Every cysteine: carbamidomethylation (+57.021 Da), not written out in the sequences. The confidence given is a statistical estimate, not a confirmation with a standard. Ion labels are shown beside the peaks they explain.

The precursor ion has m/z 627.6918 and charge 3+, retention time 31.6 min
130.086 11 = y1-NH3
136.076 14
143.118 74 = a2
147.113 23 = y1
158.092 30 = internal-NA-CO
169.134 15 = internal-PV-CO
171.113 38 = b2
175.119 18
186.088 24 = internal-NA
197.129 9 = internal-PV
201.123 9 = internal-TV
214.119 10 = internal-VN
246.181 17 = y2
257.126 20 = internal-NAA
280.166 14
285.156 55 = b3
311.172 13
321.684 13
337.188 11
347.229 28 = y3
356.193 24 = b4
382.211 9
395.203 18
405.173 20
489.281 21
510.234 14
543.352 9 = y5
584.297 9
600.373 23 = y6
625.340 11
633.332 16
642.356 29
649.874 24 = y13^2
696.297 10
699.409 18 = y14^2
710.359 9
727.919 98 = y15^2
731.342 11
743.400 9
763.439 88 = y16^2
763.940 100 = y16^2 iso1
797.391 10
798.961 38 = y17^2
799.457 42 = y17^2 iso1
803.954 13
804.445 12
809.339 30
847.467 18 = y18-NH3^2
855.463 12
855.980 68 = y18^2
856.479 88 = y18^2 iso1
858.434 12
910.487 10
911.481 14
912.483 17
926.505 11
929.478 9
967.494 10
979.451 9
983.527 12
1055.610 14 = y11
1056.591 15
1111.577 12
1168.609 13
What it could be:
1) AVNAAGVSRPSATVGPVTVK, probability 0.99
Molecular formula: C81H141N25O26
Precursor error: +3.0 ppm
Intensity explained: 68%
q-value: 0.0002

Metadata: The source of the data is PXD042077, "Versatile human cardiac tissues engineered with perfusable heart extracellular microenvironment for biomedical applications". The biological source of the sample is Sus scrofa domesticus. Porcine hearts decellularized and processed to ECM hydrogel; bottom-up proteomics digestion; LC-MS/MS on Q Exactive HF. Sample details: material: decellularized heart extracellular matrix hydrogel. Digestion: trypsin. Instrument: Q Exactive HF; fragmentation: HCD.